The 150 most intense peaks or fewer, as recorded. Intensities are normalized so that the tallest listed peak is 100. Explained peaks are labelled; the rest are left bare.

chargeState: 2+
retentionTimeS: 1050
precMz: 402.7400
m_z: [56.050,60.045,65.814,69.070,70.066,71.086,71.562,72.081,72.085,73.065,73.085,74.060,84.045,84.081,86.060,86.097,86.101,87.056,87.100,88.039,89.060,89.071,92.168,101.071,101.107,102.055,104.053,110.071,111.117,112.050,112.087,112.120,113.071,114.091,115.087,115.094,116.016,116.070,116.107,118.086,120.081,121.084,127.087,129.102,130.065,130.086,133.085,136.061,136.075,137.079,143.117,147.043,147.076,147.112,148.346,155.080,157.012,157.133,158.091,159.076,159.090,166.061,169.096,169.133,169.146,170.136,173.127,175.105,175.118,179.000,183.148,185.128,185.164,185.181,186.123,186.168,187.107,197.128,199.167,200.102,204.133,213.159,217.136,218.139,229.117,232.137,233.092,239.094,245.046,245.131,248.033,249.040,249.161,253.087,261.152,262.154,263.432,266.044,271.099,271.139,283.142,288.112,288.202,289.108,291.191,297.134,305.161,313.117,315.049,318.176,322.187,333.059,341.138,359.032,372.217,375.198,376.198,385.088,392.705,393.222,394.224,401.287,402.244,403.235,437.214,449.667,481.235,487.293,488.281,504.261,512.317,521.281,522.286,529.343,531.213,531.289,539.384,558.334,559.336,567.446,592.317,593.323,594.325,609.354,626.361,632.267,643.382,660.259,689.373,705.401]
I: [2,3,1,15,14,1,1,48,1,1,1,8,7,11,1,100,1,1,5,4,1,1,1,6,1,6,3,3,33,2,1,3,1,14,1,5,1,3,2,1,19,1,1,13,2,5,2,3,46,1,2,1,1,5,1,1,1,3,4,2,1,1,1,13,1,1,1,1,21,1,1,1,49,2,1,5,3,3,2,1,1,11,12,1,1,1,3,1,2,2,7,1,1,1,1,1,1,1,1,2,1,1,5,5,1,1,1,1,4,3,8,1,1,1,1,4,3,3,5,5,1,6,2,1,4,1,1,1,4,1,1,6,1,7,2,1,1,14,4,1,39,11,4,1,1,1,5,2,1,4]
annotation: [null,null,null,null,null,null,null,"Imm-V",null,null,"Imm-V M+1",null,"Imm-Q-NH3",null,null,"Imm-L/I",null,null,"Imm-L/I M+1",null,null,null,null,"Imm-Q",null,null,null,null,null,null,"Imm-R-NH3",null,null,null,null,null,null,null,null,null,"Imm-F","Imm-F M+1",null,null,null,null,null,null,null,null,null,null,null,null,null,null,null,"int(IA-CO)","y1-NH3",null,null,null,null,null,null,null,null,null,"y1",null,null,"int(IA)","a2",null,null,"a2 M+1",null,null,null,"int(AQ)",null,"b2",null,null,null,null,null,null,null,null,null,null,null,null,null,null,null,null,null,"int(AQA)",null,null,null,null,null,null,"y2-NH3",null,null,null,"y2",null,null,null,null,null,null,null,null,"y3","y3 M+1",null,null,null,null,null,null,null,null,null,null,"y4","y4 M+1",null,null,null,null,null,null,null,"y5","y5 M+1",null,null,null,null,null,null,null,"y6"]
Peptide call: VIAQAFR
Estimated confidence: 99%
Other candidates: nothing close
PTMs: none
Elemental formula: C37H61N11O9
Calculated monoisotopic mass: 803.4654 Da
Explained intensity: 47%
Backbone bonds with an ion: 6 of 6
From protein: Carbamoyl phosphate synthase large chain (carB, Q9A4D6)
Residues: 441-447
Taxon: Caulobacter vibrioides
Order not fixed by the main ion series: none
Probable second peptide in the scan: AGKVPGVLYGGGK, charge 3, m/z 401.57; its peaks: y1 147.112, y2 204.133, y3 261.152, y4 318.176, y5 481.235, y6 594.325

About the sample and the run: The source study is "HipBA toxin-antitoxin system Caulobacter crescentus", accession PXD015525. Taxon: Caulobacter vibrioides NA1000. The study examines three hipBA toxin-antitoxin modules in Caulobacter crescentus and their role in antibiotic persistence and phosphorylation of aminoacyl-tRNA synthetases. These runs are an initial phosphoproteome of unstressed wild-type NA1000 in exponential growth, analysed as strong cation exchange fractions enriched for phosphopeptides. The digest was prepared with trypsin. Instrument and fragmentation method: Q Exactive, HCD.